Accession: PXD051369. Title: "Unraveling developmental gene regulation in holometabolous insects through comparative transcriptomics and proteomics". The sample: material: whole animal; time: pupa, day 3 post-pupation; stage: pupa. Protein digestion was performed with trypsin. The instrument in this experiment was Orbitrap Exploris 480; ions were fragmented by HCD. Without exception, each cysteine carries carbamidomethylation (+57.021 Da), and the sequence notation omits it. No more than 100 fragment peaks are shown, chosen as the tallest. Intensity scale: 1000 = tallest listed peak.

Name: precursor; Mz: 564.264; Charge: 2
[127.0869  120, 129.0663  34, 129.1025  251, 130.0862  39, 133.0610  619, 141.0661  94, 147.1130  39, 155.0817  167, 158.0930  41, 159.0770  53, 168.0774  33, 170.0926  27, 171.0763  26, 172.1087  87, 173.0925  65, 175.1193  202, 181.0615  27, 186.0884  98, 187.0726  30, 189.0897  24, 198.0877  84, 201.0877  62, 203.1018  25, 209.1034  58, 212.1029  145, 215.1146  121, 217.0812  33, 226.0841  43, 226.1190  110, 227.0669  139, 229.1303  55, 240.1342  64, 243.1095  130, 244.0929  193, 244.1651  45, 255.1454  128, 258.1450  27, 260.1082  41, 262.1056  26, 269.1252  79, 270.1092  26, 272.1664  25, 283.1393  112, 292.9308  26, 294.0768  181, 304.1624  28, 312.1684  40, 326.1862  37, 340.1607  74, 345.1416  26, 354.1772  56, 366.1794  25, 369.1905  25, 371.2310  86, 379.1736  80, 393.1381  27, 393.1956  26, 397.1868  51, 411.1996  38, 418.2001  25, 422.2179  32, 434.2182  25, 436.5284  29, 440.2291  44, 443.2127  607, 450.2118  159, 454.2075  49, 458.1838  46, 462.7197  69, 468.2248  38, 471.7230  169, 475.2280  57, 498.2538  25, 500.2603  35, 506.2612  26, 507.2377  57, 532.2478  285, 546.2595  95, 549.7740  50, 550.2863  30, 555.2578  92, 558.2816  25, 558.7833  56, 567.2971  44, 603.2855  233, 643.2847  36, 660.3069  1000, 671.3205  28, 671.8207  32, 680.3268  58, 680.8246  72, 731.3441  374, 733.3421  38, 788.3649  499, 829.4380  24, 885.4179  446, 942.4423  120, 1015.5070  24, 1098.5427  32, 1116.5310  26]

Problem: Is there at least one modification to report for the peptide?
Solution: No.

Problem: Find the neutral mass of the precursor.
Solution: Taking the proton mass 1.00728 off the m/z and then multiplying by 2 gives 1126.513 Da.

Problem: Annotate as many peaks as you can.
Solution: y1 (175.1193), y2 (304.1624), y3 (418.2001), y4 (475.2280), y5 (532.2478), y6 (603.2855), y7 (660.3069), y8 (731.3441), y8^2 (366.1794), y9 (788.3649), y10 (885.4179), y10^2 (443.2127), y11 (942.4423), y11^2 (471.7230), y12^2 (507.2377), b3 (186.0884), b4 (243.1095), b5 (340.1607), b6 (397.1868), b7 (468.2248), y7-NH3 (643.2847), y11-H2O^2 (462.7197), b3-H2O (168.0774), b6-H2O (379.1736), b7-H2O (450.2118), a3 (158.0930), a4 (215.1146), a5 (312.1684), a6 (369.1905), a7 (440.2291), p-H2O^2 (555.2578), internal GP-CO (127.0869), internal GA (129.0663), internal GP (155.0817), internal GPG (212.1029), internal NE-H2O (226.0841), internal AGP (226.1190), internal NE (244.0929), internal GAGP (283.1393), internal PGAGA (354.1772), internal PGAGAG (411.1996)

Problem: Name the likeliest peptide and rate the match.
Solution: GGAGPGAGAGGNER
Confidence: confident

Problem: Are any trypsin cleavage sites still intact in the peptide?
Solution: No missed cleavages.